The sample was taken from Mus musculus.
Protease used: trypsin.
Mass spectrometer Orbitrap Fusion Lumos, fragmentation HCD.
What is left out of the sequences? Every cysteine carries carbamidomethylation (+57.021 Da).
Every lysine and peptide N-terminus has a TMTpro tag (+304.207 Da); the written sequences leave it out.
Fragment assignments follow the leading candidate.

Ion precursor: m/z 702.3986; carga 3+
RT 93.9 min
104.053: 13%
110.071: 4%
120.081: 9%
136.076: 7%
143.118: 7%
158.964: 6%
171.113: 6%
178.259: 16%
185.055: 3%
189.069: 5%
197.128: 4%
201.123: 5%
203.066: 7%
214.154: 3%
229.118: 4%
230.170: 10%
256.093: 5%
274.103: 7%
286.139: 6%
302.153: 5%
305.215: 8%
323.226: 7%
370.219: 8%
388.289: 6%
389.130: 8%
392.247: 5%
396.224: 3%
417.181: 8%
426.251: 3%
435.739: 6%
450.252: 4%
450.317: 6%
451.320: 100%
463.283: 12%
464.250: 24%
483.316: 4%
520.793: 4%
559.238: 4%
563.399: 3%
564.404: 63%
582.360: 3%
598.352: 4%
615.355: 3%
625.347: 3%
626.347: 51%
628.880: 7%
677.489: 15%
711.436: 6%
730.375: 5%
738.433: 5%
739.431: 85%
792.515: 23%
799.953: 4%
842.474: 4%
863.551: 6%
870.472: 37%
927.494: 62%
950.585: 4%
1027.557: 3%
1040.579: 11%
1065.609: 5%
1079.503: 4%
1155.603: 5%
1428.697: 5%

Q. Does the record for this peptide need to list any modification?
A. Yes. To report: deamidation on N8.

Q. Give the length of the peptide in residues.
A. It has 14 residues.

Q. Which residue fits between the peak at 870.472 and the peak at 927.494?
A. Gap: 57.022 | Match: glycine (G) | Residue mass: 57.021

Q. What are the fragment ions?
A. 104.053 -> Imm-M | 136.076 -> Imm-Y | 143.118 -> internal-GL-28 | 171.113 -> internal-GL | 185.055 -> internal-N[+0.9840]S-18 | 189.069 -> internal-MG | 201.123 -> internal-LN[+0.9840]-28 | 203.066 -> internal-N[+0.9840]S | 229.118 -> internal-LN[+0.9840] | 256.093 -> internal-N[+0.9840]SA-18 | 274.103 -> internal-N[+0.9840]SA | 286.139 -> internal-GLN[+0.9840] | 302.153 -> internal-LMG | 305.215 -> intact tag | 389.130 -> internal-N[+0.9840]SAD | 392.247 -> b1 | 417.181 -> internal-MGLN[+0.9840] | 451.320 -> y1 | 463.283 -> b2 | 564.404 -> y2 | 598.352 -> a3 | 626.347 -> b3 | 677.489 -> y3 | 711.436 -> a4 | 739.431 -> b4 | 792.515 -> y4 | 842.474 -> a5 | 863.551 -> y5 | 870.472 -> b5 | 927.494 -> b6 | 950.585 -> y6 | 1040.579 -> b7 | 1065.609 -> y7 | 1155.603 -> b8 | 1428.697 -> b11

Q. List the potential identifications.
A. SAYLMGLN[+0.9840]SADLLK (99%)